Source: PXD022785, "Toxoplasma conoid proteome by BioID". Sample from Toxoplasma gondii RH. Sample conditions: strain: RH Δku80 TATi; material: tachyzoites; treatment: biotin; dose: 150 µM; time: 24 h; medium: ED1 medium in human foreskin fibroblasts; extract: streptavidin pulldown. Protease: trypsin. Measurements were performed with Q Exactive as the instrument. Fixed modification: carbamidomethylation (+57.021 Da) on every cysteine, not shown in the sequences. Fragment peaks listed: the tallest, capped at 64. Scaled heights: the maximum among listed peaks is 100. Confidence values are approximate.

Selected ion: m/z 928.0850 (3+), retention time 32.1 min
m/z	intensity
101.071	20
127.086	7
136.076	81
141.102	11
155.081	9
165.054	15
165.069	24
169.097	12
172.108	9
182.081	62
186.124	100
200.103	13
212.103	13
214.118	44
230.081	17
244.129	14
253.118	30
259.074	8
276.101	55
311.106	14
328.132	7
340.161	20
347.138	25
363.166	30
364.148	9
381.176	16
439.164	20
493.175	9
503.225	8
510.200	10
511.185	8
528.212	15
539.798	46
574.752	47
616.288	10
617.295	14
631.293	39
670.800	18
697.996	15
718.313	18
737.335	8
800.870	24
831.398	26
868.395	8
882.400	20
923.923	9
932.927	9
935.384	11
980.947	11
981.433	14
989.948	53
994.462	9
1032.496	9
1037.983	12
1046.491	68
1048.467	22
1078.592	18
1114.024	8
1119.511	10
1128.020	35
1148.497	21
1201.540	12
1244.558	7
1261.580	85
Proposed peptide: NVSSEVHEHEIPGGQYTNLYM[+15.9949]QAY (confident)
Calculated monoisotopic mass: 2781.2341 Da
Error: -0.3 ppm
Protein: pyruvate carboxylase (BN1205_032410, V4YQK1)
Residues: 1070-1093
Neutral mass: 2781.233 Da
Stretches of unproven order: N1-V2, S3-V6, H7-E8, H9-E10, P12-Q15, Y16-T17
Matched peaks: 186.12 = a2, 1261.58 = b11, 136.08 = imm. Y, 1046.49 = b19++, 182.08 = y1, 276.10 = int M[+15.9949]Q, 989.95 = b18++, 574.75 = b10++, 214.12 = b2, 631.29 = b11++, 1128.02 = b20++, 253.12 = y2, 363.17 = y3-H2O, 347.14 = int M[+15.9949]QA, 800.87 = b15++, 1148.50 = b10, 439.16 = int YM[+15.9949]Q, 101.07 = imm. Q, 340.16 = int PGGQ, 882.40 = b8, 381.18 = y3, 528.21 = y4, 311.11 = int YM[+15.9949], 981.43 = b18-NH3++, 200.10 = int QA, 212.10 = int PGG, 1037.98 = b19-NH3++, 1201.54 = b21++, 980.95 = b18-H2O++, 510.20 = y4-H2O, 616.29 = b6, 1119.51 = b20-NH3++, 923.92 = b17-H2O++, 932.93 = b17++, 155.08 = int PG, 172.11 = int QA-CO, 364.15 = y3-NH3, 503.23 = int PGGQY, 511.19 = y4-NH3, 127.09 = int PG-CO, 1244.56 = b11-NH3